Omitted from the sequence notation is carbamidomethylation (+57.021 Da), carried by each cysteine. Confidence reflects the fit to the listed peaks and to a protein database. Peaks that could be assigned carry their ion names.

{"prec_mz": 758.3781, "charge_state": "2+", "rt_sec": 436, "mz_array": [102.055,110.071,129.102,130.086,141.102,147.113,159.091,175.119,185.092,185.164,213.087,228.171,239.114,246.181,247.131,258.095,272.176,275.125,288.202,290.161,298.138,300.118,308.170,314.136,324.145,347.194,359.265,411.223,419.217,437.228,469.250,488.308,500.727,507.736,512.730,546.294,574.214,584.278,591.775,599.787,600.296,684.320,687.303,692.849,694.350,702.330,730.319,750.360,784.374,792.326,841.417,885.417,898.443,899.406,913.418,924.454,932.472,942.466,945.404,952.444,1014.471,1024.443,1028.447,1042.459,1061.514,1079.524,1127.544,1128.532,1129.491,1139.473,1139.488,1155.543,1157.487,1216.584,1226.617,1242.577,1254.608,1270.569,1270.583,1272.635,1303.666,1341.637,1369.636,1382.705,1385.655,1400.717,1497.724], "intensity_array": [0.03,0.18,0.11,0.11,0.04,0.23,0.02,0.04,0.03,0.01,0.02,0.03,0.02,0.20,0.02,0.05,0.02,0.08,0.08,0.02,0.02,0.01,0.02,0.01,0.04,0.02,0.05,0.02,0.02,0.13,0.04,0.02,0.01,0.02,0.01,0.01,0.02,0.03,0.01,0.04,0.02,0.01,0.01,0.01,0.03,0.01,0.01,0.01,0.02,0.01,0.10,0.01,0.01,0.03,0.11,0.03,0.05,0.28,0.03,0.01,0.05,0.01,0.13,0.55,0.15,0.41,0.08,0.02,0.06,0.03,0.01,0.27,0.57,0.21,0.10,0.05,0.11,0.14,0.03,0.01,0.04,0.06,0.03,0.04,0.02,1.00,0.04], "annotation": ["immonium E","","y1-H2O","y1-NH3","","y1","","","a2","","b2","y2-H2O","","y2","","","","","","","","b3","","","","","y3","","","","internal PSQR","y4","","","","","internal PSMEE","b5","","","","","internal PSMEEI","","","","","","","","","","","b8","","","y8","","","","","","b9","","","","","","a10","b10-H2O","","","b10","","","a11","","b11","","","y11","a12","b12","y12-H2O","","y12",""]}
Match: DPSQRPSMEEIVK [firm]
Molecular formula: C63H106N18O23S; Theoretical neutral mass: 1514.7399 Da; Explained intensity: 46%; Cleavages seen: 9 of 12; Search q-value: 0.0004; Neutral mass: 1514.742 Da

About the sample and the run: The peptides come from proteins digested with trypsin. Instrument for these spectra: Orbitrap Fusion Lumos.